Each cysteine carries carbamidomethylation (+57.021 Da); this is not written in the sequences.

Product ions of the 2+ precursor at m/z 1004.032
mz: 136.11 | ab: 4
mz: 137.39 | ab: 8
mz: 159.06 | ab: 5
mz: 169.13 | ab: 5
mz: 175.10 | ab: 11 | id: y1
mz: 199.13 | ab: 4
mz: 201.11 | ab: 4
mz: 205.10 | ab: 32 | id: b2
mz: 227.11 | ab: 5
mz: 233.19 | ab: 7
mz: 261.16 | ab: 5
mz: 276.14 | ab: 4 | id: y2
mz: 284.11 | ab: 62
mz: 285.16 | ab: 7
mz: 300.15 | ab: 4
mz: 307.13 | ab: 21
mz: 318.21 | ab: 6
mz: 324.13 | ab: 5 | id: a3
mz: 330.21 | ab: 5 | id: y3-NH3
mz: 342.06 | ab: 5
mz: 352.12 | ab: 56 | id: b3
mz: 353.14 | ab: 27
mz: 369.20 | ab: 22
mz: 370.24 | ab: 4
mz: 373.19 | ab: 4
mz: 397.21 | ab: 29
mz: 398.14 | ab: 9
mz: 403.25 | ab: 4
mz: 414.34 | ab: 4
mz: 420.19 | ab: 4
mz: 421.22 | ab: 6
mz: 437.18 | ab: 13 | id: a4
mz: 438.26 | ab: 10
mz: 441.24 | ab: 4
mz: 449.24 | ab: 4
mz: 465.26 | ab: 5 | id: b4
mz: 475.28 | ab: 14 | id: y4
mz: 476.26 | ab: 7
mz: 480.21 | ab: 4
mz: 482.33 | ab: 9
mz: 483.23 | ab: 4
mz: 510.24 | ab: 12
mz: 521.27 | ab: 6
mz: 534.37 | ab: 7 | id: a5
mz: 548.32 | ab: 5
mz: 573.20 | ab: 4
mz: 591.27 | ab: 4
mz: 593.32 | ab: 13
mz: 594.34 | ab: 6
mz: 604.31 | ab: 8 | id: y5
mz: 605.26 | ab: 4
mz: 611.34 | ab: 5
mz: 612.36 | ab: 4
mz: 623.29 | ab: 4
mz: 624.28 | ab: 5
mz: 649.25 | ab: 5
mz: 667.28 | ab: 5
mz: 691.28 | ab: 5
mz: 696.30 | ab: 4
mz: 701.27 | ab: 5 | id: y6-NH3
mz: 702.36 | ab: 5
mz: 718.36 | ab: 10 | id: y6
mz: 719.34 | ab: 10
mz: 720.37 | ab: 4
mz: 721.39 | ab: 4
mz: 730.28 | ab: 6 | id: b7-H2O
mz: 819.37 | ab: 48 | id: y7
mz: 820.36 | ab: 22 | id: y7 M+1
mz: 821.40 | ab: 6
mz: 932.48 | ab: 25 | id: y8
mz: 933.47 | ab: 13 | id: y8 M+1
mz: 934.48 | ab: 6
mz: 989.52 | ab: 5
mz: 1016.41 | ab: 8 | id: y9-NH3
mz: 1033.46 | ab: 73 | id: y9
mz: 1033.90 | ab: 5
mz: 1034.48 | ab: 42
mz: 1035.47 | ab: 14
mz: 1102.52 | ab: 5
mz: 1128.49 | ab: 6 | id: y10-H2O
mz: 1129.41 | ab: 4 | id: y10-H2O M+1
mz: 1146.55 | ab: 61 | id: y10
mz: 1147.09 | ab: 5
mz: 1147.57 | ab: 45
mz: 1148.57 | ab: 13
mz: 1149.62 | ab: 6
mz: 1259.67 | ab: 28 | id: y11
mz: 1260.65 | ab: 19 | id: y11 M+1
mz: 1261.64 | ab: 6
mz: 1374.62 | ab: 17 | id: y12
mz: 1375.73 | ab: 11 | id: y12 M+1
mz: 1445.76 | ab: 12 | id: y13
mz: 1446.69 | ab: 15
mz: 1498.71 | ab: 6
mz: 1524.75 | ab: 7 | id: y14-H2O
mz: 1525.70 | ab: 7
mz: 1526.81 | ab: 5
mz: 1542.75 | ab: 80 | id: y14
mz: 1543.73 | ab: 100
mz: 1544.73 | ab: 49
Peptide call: FGFLPADILTLTNEQATR
Probability: 0.99
Modifications: none | Calculated mass: 2006.0473 Da | Explained intensity: 45% | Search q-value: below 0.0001 | Protein match: Peptidase C14, caspase catalytic subunit p20 (Tery_2624, Q111K5)

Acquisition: The sample material stems from Trichodesmium erythraeum IMS101. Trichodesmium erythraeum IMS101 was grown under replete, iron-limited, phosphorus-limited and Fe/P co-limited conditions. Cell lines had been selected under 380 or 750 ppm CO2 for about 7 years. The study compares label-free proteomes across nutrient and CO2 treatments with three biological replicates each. The sample: strain: IMS101. Proteins were proteolysed with trypsin. Tandem mass spectra were obtained on Orbitrap Fusion. Fragment tolerance: 0.5 m/z.